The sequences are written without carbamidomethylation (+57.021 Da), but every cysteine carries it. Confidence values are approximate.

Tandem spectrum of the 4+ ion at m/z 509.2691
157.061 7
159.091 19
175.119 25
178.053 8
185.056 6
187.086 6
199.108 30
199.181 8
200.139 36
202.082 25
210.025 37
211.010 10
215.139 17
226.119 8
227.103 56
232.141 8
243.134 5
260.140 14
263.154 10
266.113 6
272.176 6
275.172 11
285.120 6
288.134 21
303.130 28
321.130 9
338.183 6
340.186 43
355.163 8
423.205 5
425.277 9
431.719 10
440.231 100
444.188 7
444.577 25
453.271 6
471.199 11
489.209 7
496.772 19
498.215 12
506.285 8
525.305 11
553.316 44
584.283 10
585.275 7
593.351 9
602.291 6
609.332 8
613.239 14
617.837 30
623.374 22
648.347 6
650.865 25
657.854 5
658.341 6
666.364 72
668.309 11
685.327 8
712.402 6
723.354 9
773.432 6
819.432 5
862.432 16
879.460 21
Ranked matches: {"SNTWLTPELIPQEHRGR": "99%"}
Chemical formula: C89H140N28O27; Calculated monoisotopic mass: 2033.0443 Da; Precursor mass error: +1.5 ppm; Explained intensity: 70%; Cleavages seen: 12 of 16; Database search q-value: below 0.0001; From protein: Uncharacterized protein (LtaPh_3618400, A0A640KW77); Protein positions: 119-135; Precursor neutral mass: 2033.047 Da; Residues whose order the peaks leave open: S1-N2, P11-E13, H14-R15
Fragment matches: 159.091 (immonium W), 175.119 (y1), 185.056 (b2-NH3), 199.108 (internal-TP), 202.082 (b2), 215.139 (internal-LT), 226.119 (internal-PQ), 227.103 (internal-PE), 232.141 (y2), 243.134 (internal-EL), 260.140 (internal-TW-CO), 263.154 (y4²⁺), 285.120 (b3-H2O), 288.134 (internal-TW), 303.130 (b3), 340.186 (internal-PEL), 355.163 (internal-PQE), 431.719 (y7-NH3²⁺), 440.231 (y7²⁺), 444.577 (y11³⁺), 453.271 (internal-PELI), 471.199 (b4-H2O), 489.209 (b4), 496.772 (y8²⁺), 525.305 (y4), 553.316 (y9²⁺), 584.283 (b5-H2O), 602.291 (b5), 617.837 (y10²⁺), 657.854 (y11-NH3²⁺), 666.364 (y11²⁺), 685.327 (b6-H2O), 773.432 (y13²⁺), 862.432 (y7-NH3), 879.460 (y7)

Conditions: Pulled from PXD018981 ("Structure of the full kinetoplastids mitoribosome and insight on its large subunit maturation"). The study covers Leishmania tarentolae and Trypanosoma cruzi cruzi. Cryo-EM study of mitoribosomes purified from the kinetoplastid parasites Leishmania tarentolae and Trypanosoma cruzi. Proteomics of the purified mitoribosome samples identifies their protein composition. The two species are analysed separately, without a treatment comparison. Peptides were generated by digestion with trypsin. Peptides were fragmented with HCD and the spectra were recorded on Q Exactive.